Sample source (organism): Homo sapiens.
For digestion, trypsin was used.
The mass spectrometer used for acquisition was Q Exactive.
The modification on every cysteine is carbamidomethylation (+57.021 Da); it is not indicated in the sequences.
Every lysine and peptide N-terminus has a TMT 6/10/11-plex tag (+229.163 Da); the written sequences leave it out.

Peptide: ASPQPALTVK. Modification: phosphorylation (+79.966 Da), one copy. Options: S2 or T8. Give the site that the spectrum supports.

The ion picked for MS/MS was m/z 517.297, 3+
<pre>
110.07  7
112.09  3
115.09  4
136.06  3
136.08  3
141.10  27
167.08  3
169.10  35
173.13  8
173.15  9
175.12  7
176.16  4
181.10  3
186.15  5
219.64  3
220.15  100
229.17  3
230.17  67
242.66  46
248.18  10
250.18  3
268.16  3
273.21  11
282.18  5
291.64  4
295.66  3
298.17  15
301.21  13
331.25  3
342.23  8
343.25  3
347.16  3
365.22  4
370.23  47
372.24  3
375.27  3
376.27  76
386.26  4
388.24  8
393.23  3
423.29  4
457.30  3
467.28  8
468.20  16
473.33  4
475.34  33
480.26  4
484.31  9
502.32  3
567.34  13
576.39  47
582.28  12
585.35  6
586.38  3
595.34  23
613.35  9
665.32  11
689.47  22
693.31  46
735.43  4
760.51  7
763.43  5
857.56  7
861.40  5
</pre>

When tested against y3 at 576.39, y4 at 689.47 and b4 at 693.31, the placement at S2 holds and the placement at T8 does not. Modified at S2: AS[+79.9663]PQPALTVK.

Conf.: very strong, 99%
Ions assigned: 376.27 y1 | 475.34 y2 | 576.39 y3 | 689.47 y4 | 760.51 y5 | 857.56 y6 | 301.21 b1 | 468.20 b2 | 693.31 b4 | 861.40 b6 | 372.24 y5-NH3^2+ | 484.31 y7-H2O^2+ | 370.23 b2-H3PO4 | 467.28 b3-H3PO4 | 595.34 b4-H3PO4 | 763.43 b6-H3PO4 | 273.21 a1 | 665.32 a4 | 141.10 int PA-CO | 169.10 int PA | 282.18 int PAL | 230.17 cleaved tag